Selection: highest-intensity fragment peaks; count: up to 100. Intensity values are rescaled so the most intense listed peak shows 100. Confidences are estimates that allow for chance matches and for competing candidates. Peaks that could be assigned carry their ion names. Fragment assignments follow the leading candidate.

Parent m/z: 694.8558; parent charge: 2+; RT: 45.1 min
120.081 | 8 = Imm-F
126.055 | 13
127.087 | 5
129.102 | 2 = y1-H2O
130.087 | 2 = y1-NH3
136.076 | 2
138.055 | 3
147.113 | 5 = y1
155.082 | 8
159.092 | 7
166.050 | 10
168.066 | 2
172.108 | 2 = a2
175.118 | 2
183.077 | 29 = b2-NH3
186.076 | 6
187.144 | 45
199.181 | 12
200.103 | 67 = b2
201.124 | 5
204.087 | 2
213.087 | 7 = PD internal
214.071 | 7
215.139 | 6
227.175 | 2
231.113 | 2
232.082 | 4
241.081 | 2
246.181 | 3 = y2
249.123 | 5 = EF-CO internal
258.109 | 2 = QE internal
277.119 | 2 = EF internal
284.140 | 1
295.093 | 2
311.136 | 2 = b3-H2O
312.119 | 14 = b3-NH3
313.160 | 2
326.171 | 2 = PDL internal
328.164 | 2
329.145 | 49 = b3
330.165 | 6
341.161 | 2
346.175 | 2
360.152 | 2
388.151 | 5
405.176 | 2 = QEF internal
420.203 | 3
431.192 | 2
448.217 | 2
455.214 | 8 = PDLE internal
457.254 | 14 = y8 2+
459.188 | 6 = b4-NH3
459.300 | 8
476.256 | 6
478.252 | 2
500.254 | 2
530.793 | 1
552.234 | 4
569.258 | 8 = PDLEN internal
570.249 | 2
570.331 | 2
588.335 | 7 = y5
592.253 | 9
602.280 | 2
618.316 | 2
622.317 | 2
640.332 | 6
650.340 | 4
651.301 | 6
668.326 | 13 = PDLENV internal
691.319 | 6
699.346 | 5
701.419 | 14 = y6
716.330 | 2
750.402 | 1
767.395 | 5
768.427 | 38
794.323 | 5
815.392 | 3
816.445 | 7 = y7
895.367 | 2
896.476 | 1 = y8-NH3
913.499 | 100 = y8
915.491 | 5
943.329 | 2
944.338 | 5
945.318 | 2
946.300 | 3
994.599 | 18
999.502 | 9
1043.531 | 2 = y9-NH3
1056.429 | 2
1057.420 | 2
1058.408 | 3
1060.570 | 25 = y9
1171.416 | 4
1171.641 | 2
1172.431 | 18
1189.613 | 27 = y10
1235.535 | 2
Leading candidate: AQEFPDLENVVK
Estimated probability: 99%
PTMs: none
Chemical formula: C62H97N15O21
Explained intensity: 54%
From protein: Deoxyribonuclease-2-alpha (DNASE2, O00115)
Residues: 191-202
Organism: Homo sapiens
Order taken from the database: A1-Q2, E8-V10

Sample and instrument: organism=Homo sapiens. These are HCD spectra.